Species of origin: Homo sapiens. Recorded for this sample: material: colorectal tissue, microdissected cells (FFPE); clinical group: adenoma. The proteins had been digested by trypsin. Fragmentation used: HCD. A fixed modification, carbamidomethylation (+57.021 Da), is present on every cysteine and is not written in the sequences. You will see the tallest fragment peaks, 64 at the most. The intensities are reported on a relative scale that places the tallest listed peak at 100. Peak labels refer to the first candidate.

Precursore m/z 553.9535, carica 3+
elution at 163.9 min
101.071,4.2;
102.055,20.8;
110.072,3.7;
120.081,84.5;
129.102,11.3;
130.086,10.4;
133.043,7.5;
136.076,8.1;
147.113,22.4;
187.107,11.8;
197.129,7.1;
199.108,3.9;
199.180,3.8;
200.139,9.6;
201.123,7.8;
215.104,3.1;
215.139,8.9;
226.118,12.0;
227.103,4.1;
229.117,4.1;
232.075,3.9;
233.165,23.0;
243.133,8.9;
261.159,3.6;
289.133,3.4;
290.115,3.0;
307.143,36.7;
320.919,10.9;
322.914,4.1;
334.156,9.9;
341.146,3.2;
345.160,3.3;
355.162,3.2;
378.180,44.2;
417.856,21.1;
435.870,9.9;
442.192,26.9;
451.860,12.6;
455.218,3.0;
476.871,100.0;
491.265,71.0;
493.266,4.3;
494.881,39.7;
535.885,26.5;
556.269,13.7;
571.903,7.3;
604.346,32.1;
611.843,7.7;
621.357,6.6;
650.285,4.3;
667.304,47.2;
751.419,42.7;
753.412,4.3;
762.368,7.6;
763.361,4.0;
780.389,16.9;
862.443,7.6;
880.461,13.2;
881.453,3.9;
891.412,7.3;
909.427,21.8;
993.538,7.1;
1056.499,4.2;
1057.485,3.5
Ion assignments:
101.071	imm. Q
102.055	imm. E
120.081	imm. F
129.102	y1-H2O
130.086	y1-NH3
133.043	imm. C(cam)
147.113	y1
199.108	b2
215.139	LE-CO internal
226.118	PQ internal
227.103	EP internal
232.075	AC internal
233.165	FI-CO internal
243.133	LE internal
261.159	FI internal
289.133	y2-H2O
290.115	y2-NH3
307.143	y2
341.146	PNE internal
345.160	LAC internal
355.162	EPQ internal
378.180	y3
442.192	b4
491.265	y4
604.346	y5
667.304	b6
751.419	y6
763.361	b7-NH3
780.389	b7
862.443	y7-H2O
880.461	y7
891.412	b8-H2O
909.427	b8
993.538	y8
1056.499	b9
Suggested sequence: TPNEPQLEFILACK (0.99)
Error: +2.9 ppm
Explained intensity: 64%
Cleavages seen: 10 of 13
From protein: Inositol polyphosphate 4-phosphatase type II (INPP4B, O15327)
Taxon: Homo sapiens
Measured neutral mass: 1658.839 Da